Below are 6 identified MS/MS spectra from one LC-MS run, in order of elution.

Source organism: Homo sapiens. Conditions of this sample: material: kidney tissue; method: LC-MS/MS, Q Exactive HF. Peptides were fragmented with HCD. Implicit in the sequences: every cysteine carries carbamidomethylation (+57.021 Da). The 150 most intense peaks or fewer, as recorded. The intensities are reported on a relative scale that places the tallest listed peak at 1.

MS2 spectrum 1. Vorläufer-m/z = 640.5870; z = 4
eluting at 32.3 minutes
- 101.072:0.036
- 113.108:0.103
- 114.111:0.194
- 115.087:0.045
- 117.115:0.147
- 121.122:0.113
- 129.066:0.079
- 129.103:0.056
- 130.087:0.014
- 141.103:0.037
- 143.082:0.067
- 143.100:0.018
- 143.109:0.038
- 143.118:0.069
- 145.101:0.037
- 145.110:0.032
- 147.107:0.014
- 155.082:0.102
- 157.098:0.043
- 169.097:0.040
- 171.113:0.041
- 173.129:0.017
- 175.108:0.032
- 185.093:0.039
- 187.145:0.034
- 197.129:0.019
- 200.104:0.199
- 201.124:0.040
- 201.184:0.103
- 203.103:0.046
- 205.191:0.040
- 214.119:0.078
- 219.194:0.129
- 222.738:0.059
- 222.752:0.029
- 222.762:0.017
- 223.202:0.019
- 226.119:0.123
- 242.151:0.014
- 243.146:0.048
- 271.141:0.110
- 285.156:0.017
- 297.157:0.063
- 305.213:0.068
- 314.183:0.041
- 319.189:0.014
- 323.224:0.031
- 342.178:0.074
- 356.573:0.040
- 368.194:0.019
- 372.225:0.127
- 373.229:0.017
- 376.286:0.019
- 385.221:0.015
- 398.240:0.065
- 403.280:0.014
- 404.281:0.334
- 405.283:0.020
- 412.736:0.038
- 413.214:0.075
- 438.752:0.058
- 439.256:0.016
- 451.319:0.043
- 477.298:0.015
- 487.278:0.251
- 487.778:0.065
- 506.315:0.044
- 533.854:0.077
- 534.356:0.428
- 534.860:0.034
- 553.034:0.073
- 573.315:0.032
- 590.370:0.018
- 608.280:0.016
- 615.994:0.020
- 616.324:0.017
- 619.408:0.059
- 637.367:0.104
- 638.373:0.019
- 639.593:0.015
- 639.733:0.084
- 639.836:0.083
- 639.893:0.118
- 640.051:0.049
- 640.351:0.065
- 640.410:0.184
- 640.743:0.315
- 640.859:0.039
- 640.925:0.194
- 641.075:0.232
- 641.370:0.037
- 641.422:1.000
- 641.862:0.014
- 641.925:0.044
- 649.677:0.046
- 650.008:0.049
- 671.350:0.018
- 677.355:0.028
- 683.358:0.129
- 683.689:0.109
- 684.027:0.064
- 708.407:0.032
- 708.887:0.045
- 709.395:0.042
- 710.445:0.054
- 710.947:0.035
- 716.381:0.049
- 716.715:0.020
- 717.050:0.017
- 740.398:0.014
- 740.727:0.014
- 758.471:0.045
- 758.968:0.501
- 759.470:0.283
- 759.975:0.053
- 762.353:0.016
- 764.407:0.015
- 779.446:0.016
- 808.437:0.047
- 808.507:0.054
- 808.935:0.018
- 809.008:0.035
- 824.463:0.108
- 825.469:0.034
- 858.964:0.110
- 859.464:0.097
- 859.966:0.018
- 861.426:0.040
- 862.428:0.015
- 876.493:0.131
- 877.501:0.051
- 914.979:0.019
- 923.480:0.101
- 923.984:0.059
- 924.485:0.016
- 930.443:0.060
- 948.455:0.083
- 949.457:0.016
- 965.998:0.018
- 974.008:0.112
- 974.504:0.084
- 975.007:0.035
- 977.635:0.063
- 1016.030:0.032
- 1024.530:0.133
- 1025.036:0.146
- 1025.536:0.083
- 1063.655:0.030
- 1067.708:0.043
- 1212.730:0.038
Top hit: GAAAAAVTTETAQHAQGAKPQVQPQK, 0.99
Calculated mass: 2558.3201 Da
Explained intensity: 26%
Organism: Homo sapiens
Fragment assignments: a2 at 101.072, b2 at 129.066, y1-H2O at 129.103, y1-NH3 at 130.087, b3 at 200.104, AAA internal at 214.119, AAV internal at 242.151, a4 at 243.146, b4 at 271.141, AAAA internal at 285.156, a5 at 314.183, b5 at 342.178, y3 at 372.225, y3 isotope at 373.229, a6 at 385.221, y7++ at 412.736, b6 at 413.214, y17+++ at 615.994, y17+++ isotope at 616.324, y18+++ at 649.677, y18+++ isotope at 650.008, y19+++ at 683.358, y19+++ isotope at 683.689, y19+++ 2nd isotope at 684.027, y13++ at 708.887, y13++ isotope at 709.395, y20+++ at 716.381, y20+++ isotope at 716.715, y20+++ 2nd isotope at 717.050, y14-NH3++ at 764.407, y15++ at 808.437, y15++ isotope at 808.935, y7 at 824.463, y7 isotope at 825.469, y16++ at 858.964, y16++ isotope at 859.464, y16++ 2nd isotope at 859.966, y17-NH3++ at 914.979, y17++ at 923.480, y17++ isotope at 923.984, y17++ 2nd isotope at 924.485, y18++ at 974.008, y18++ isotope at 974.504, y18++ 2nd isotope at 975.007, y19++ at 1024.530, y19++ isotope at 1025.036, y19++ 2nd isotope at 1025.536

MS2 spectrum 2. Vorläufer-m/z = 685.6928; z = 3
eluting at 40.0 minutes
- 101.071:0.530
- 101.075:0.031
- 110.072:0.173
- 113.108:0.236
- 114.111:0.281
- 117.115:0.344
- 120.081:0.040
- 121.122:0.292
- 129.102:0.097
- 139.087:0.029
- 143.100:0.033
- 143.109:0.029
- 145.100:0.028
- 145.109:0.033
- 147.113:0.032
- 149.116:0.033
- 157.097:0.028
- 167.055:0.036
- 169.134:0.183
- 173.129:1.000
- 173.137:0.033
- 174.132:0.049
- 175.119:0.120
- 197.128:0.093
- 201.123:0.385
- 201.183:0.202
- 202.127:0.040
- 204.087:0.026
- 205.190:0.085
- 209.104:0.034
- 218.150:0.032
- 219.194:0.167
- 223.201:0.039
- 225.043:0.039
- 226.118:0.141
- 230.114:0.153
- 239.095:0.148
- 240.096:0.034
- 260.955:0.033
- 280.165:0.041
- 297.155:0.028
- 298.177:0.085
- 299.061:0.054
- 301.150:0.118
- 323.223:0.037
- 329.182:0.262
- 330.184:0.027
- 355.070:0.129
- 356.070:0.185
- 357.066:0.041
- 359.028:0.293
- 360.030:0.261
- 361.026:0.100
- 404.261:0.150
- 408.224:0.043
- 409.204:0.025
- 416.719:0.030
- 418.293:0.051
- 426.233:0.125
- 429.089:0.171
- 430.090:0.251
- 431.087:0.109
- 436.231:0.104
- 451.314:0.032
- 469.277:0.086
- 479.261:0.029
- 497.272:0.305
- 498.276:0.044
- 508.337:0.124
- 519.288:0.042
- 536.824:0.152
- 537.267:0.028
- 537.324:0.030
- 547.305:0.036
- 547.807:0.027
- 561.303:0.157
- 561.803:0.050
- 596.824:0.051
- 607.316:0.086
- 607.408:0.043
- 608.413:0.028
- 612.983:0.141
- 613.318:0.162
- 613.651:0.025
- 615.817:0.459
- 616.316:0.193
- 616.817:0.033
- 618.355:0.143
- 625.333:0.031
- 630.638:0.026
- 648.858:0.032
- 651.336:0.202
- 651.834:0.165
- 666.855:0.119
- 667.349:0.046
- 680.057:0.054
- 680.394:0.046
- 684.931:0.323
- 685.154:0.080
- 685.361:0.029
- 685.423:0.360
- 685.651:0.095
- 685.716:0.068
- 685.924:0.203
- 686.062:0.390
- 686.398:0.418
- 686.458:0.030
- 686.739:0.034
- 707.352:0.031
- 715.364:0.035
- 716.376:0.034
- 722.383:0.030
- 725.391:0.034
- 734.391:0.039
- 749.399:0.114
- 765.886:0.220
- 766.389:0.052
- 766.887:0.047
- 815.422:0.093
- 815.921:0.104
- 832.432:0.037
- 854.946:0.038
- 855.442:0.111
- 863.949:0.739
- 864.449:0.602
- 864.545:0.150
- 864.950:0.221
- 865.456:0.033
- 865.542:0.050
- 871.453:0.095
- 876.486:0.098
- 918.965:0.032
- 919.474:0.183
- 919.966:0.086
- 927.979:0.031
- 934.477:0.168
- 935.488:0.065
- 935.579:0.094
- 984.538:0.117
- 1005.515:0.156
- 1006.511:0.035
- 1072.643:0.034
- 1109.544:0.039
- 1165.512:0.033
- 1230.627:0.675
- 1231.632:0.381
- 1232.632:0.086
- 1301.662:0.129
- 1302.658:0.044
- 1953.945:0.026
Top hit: SIQPVTQAPQAGQMVDTKR, 0.99
Calculated mass: 2054.0579 Da
Explained intensity: 50%
Organism: Homo sapiens
Fragment assignments: imm Q at 101.071, PV-CO internal at 169.134, a2 at 173.129, a2 isotope at 174.132, y1 at 175.119, PV internal at 197.128, b2 at 201.123, b2 isotope at 202.127, QP internal at 226.118, TQ internal at 230.114, PVT-H2O internal at 280.165, QAP internal at 297.155, PVT internal at 298.177, TQA internal at 301.150, b3 at 329.182, b3 isotope at 330.184, y3 at 404.261, b4-H2O at 408.224, b4-NH3 at 409.204, b4 at 426.233, PVTQA internal at 497.272, PVTQA internal isotope at 498.276, y4 at 519.288, y11++ at 615.817, y11++ isotope at 616.316, y11++ 2nd isotope at 616.817, y5 at 618.355, y12++ at 651.336, y12++ isotope at 651.834, y13++ at 715.364, y6 at 749.399, y14++ at 765.886, y14++ isotope at 766.389, y14++ 2nd isotope at 766.887, y15++ at 815.422, y15++ isotope at 815.921, y16-H2O++ at 854.946, y16-NH3++ at 855.442, y16++ at 863.949, y16++ isotope at 864.449, y16++ 2nd isotope at 864.950, y16++ 3rd isotope at 865.456, y17-H2O++ at 918.965, y17++ at 927.979, y8 at 934.477, y8 isotope at 935.488, y9 at 1005.515, y9 isotope at 1006.511, y11 at 1230.627, y11 isotope at 1231.632, y11 2nd isotope at 1232.632, y12 at 1301.662, y12 isotope at 1302.658

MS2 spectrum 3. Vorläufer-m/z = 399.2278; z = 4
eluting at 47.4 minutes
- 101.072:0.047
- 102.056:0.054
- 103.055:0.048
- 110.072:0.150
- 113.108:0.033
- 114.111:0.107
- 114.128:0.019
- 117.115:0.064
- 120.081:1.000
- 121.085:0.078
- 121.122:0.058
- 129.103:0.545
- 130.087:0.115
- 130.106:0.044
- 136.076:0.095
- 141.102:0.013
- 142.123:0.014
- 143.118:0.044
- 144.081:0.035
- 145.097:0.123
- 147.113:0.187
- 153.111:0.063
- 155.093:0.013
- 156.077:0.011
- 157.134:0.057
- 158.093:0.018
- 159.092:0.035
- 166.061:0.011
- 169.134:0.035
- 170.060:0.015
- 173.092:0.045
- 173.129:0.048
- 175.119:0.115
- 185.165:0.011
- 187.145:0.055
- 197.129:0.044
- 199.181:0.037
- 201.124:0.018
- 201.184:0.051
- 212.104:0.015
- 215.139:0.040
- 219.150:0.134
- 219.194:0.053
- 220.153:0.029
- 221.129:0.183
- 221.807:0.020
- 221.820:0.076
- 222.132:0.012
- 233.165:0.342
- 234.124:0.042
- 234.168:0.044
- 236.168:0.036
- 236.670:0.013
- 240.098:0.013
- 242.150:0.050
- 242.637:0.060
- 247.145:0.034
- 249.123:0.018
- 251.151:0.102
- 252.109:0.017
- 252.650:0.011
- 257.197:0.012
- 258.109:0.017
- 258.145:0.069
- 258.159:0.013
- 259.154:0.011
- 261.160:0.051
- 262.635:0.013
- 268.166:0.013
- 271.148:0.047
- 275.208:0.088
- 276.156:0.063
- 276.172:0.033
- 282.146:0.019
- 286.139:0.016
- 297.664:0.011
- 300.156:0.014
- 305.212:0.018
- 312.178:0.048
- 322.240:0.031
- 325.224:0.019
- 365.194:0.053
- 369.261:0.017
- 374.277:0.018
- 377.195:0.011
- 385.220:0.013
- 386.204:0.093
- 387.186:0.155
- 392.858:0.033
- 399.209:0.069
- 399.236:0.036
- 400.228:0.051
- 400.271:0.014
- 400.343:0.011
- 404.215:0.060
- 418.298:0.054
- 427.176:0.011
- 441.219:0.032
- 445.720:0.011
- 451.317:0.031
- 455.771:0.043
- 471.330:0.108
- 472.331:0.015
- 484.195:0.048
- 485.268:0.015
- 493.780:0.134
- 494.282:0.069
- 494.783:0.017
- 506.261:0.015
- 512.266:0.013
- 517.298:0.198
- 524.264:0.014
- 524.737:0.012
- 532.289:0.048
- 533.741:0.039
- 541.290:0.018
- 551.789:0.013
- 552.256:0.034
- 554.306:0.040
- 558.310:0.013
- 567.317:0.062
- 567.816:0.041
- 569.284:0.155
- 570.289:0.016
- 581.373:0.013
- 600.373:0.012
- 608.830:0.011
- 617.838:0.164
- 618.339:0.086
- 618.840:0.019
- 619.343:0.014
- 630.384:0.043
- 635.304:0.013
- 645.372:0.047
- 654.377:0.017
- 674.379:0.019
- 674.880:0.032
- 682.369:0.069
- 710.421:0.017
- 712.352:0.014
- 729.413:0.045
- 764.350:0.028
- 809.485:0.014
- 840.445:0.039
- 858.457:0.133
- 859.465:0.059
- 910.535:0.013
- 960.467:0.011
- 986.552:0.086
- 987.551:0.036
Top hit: VFITFKEEEPVKK, 0.99
Calculated mass: 1592.8814 Da
Explained intensity: 44%
Organism: Homo sapiens
Fragment assignments: imm E at 102.056, imm F at 120.081, imm F isotope at 121.085, y1-H2O at 129.103, y1-NH3 at 130.087, y1-H2O isotope at 130.106, y1 at 147.113, a2 at 219.150, a2 isotope at 220.153, y4++ at 236.168, y4++ isotope at 236.670, b2 at 247.145, y2-H2O at 257.197, y2 at 275.208, PVK internal at 325.224, y3 at 374.277, KEE internal at 387.186, y4 at 471.330, y4 isotope at 472.331, y8-NH3++ at 485.268, y8++ at 493.780, y8++ isotope at 494.282, y8++ 2nd isotope at 494.783, TFKE internal at 506.261, y9-H2O++ at 558.310, y9++ at 567.317, y9++ isotope at 567.816, y5 at 600.373, y10-H2O++ at 608.830, y10++ at 617.838, y10++ isotope at 618.339, y10++ 2nd isotope at 618.840, y10++ 3rd isotope at 619.343, y11++ at 674.379, y6 at 729.413, y7-H2O at 840.445, y7 at 858.457, y7 isotope at 859.465, y8 at 986.552, y8 isotope at 987.551

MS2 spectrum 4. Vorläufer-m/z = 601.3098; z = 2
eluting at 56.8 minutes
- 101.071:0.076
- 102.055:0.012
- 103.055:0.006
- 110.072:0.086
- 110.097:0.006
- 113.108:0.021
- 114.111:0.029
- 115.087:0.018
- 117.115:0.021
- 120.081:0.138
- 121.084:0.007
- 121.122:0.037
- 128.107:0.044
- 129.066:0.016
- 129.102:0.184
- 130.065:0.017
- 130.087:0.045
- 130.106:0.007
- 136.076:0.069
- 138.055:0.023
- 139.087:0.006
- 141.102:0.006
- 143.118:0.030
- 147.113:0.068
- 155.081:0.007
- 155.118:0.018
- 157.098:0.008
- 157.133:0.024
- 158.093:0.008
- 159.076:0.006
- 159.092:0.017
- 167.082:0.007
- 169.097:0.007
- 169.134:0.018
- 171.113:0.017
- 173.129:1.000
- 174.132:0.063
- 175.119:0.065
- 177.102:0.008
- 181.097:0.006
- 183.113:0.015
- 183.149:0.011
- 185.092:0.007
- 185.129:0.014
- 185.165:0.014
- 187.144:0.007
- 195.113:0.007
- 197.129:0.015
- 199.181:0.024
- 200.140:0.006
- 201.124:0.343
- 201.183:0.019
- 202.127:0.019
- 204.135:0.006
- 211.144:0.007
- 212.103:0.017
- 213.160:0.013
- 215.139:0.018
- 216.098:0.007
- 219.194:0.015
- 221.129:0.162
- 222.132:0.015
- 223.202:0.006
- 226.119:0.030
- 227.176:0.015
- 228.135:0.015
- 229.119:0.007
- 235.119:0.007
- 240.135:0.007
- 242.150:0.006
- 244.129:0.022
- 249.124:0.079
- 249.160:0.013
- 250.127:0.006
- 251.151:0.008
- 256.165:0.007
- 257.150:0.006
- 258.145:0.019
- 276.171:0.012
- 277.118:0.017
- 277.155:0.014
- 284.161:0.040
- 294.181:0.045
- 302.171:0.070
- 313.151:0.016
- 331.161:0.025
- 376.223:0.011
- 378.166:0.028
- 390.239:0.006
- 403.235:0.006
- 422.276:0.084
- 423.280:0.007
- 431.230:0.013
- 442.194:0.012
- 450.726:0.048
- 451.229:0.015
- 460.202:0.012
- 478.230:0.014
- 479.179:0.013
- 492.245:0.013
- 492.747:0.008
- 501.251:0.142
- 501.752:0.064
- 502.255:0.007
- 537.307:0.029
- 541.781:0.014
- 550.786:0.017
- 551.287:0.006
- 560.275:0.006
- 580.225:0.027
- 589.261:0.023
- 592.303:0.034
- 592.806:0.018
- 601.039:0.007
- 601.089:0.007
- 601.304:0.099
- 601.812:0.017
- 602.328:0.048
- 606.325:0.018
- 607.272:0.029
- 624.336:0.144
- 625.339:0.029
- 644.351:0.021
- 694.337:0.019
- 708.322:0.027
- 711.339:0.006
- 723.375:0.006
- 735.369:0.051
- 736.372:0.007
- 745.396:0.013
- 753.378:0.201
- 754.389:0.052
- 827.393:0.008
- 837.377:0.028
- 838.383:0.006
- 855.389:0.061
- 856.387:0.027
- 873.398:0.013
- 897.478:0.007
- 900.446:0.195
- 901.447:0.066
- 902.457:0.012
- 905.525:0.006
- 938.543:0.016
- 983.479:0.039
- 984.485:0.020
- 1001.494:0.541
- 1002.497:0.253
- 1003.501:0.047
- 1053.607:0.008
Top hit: TVTFESDKFK, 0.99
Calculated mass: 1200.6027 Da
Explained intensity: 73%
Organism: Homo sapiens
Fragment assignments: imm E at 102.055, imm F at 120.081, imm F isotope at 121.084, y1-H2O at 129.102, y1-NH3 at 130.087, y1-H2O isotope at 130.106, y1 at 147.113, a2 at 173.129, a2 isotope at 174.132, b2-H2O at 183.113, b2 at 201.124, b2 isotope at 202.127, TF-CO internal at 221.129, TF-CO internal isotope at 222.132, DK internal at 244.129, TF internal at 249.124, TF internal isotope at 250.127, y2-H2O at 276.171, FE internal at 277.118, y2-NH3 at 277.155, b3-H2O at 284.161, y2 at 294.181, b3 at 302.171, SDK-H2O internal at 313.151, SDK internal at 331.161, TFE internal at 378.166, y3 at 422.276, y3 isotope at 423.280, b4-H2O at 431.230, y7++ at 450.726, y7++ isotope at 451.229, ESDK internal at 460.202, SDKF internal at 478.230, FESD internal at 479.179, y8-H2O++ at 492.245, y8-H2O++ isotope at 492.747, y8++ at 501.251, y8++ isotope at 501.752, y8++ 2nd isotope at 502.255, y4 at 537.307, y9-H2O++ at 541.781, y9++ at 550.786, y9++ isotope at 551.287, b5-H2O at 560.275, parent-H2O++ at 592.303, parent-H2O++ isotope at 592.806, y5-H2O at 606.325, y5 at 624.336, y5 isotope at 625.339, y6-H2O at 735.369, y6-H2O isotope at 736.372, y6 at 753.378, y7 at 900.446, y7 isotope at 901.447, y7 2nd isotope at 902.457, y8-H2O at 983.479, y8-H2O isotope at 984.485, y8 at 1001.494, y8 isotope at 1002.497, y8 2nd isotope at 1003.501

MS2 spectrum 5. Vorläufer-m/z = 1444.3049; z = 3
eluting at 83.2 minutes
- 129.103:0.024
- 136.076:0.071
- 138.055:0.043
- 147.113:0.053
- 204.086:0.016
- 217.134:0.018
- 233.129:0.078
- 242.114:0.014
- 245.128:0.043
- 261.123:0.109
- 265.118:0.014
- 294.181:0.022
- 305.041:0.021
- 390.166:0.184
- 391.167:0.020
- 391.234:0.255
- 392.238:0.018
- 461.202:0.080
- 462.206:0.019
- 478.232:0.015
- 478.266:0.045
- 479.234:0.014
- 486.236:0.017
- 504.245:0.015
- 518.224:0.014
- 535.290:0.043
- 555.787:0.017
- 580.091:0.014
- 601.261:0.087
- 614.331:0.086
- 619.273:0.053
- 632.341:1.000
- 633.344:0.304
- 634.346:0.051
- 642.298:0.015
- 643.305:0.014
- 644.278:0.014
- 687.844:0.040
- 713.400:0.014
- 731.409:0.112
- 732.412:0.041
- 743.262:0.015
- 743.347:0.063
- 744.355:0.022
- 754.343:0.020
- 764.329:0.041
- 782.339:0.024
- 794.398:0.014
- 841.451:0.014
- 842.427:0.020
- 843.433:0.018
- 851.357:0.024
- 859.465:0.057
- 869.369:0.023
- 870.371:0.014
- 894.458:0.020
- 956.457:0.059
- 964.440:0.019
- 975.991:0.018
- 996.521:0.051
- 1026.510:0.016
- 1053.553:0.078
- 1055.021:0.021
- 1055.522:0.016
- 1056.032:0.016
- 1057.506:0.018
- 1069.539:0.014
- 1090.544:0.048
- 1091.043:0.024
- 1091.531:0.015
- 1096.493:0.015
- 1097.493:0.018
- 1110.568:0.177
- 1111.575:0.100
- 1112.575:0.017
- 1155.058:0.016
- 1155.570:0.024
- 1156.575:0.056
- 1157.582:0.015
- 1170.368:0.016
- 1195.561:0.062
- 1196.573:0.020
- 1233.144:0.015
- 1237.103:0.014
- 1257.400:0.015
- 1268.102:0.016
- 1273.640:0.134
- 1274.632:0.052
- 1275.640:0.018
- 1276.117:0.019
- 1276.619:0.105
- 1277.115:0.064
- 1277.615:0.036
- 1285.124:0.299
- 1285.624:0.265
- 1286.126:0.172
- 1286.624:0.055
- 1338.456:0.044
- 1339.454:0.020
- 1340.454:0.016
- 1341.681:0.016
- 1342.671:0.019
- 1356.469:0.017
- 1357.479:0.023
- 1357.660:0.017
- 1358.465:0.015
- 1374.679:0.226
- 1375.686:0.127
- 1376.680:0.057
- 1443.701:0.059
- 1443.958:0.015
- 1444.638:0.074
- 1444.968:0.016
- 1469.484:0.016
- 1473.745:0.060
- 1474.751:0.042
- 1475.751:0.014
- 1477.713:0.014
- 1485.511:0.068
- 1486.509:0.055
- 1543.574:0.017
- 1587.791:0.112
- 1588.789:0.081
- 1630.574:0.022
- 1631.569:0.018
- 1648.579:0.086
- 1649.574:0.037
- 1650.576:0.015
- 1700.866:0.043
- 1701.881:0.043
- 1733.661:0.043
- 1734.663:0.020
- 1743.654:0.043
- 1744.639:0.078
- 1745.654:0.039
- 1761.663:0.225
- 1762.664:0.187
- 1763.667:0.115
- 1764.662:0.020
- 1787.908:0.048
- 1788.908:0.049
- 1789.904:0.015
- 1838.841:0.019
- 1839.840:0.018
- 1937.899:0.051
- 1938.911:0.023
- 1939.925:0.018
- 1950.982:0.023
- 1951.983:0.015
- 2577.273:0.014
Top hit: SCM(ox)DNKDGSCSVEYIPYEAGTYSLNVTYGGHQVPGSPFK, 0.99
Calculated mass: 4329.8929 Da
Explained intensity: 70%
Organism: Homo sapiens
Fragment assignments: y1-H2O at 129.103, imm Y at 136.076, y1 at 147.113, PF-CO internal at 217.134, PY-CO internal at 233.129, PGS internal at 242.114, PF internal at 245.128, PY internal at 261.123, TY internal at 265.118, y2 at 294.181, PYE internal at 390.166, PYE internal isotope at 391.167, y3 at 391.234, y3 isotope at 392.238, PYEA internal at 461.202, PYEA internal isotope at 462.206, YSLN internal at 478.232, y4 at 478.266, PGSPF internal at 486.236, PYEAG internal at 518.224, y5 at 535.290, y11++ at 555.787, y6-H2O at 614.331, PYEAGT internal at 619.273, y6 at 632.341, y6 isotope at 633.344, y6 2nd isotope at 634.346, y13++ at 687.844, y7-H2O at 713.400, y7 at 731.409, y7 isotope at 732.412, y15++ at 794.398, y8-H2O at 841.451, y8 at 859.465, y17++ at 894.458, y18++ at 975.991, y9 at 996.521, y19++ at 1026.510, y10 at 1053.553, y20++ at 1055.021, y20++ isotope at 1055.522, y20++ 2nd isotope at 1056.032, y21++ at 1090.544, y21++ isotope at 1091.043, y11 at 1110.568, y11 isotope at 1111.575, y11 2nd isotope at 1112.575, y22++ at 1155.058, y12 at 1273.640, y12 isotope at 1274.632, y12 2nd isotope at 1275.640, y24-H2O++ at 1276.117, y24-NH3++ at 1276.619, y24-NH3++ isotope at 1277.115, y24-NH3++ 2nd isotope at 1277.615, y24++ at 1285.124, y24++ isotope at 1285.624, y24++ 2nd isotope at 1286.126, y24++ 3rd isotope at 1286.624, b12 at 1357.479, y13-NH3 at 1357.660, y13 at 1374.679, y13 isotope at 1375.686, y13 2nd isotope at 1376.680, b13-NH3 at 1469.484, y14 at 1473.745, y14 isotope at 1474.751, y14 2nd isotope at 1475.751, y15 at 1587.791, y15 isotope at 1588.789, y16 at 1700.866, y16 isotope at 1701.881, y17 at 1787.908, y17 isotope at 1788.908, y17 2nd isotope at 1789.904, y18 at 1950.982, y18 isotope at 1951.983

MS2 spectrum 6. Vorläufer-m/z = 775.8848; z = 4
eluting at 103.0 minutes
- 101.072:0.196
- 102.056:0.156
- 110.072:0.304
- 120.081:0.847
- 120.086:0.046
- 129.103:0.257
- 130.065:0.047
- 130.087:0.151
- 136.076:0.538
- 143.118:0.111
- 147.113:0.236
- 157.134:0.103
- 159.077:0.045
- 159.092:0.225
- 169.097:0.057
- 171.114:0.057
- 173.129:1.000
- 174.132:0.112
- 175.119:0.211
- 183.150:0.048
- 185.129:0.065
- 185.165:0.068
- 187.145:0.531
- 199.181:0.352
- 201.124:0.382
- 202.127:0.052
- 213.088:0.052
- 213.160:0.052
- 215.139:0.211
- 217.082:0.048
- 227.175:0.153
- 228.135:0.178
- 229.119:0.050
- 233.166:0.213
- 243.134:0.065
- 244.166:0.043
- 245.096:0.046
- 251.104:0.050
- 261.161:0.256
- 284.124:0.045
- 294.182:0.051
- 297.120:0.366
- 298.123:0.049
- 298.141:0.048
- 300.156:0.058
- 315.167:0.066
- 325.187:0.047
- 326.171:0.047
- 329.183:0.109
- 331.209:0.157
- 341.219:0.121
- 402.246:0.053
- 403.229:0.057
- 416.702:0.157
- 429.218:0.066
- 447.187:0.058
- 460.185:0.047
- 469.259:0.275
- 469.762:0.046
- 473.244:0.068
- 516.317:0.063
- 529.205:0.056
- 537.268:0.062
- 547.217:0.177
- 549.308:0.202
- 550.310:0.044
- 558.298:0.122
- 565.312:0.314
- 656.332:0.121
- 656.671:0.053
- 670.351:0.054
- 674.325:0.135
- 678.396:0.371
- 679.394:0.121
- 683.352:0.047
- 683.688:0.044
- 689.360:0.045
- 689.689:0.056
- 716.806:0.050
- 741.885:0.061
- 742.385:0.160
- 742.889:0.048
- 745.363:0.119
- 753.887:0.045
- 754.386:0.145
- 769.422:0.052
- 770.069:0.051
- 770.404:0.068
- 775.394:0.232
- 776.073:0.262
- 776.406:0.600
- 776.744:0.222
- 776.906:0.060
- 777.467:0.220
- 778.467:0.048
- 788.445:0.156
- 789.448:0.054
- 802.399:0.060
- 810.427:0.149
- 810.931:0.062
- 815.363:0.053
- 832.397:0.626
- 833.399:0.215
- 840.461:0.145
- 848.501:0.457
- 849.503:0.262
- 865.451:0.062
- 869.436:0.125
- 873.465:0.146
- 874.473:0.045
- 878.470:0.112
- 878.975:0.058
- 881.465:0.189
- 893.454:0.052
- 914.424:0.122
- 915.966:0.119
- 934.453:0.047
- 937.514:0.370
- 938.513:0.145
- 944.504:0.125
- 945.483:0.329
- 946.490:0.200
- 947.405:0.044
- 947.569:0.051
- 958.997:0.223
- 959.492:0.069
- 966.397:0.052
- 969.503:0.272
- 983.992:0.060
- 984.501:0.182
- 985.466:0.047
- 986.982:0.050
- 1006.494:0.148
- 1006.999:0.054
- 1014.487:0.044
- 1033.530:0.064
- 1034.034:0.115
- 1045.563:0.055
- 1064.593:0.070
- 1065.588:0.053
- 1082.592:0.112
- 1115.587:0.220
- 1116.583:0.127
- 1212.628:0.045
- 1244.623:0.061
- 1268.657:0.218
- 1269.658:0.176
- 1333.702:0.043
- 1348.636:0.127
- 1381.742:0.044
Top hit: (carb)-EDLQDMFIVHTIEEIEGLISAHDQFK, 0.90
Calculated mass: 3099.4859 Da
Explained intensity: 25%
Organism: Homo sapiens
Fragment assignments: imm Q at 101.072, imm E at 102.056, imm H at 110.072, imm F at 120.081, y1-H2O at 129.103, y1-NH3 at 130.087, y1 at 147.113, y2 at 294.182, IEG internal at 300.156, y7++ at 416.702, y8++ at 473.244, y4 at 537.268, y10++ at 558.298, y17+++ at 656.332, y17+++ isotope at 656.671, y12-H2O++ at 670.351, y5 at 674.325, y18+++ at 689.360, y18+++ isotope at 689.689, y6 at 745.363, y7-NH3 at 815.363, y7 at 832.397, y7 isotope at 833.399, y8 at 945.483, y8 isotope at 946.490, y17++ at 983.992, b25+++ at 985.466, y18++ at 1033.530, y18++ isotope at 1034.034, y10 at 1115.587, y10 isotope at 1116.583, y11 at 1244.623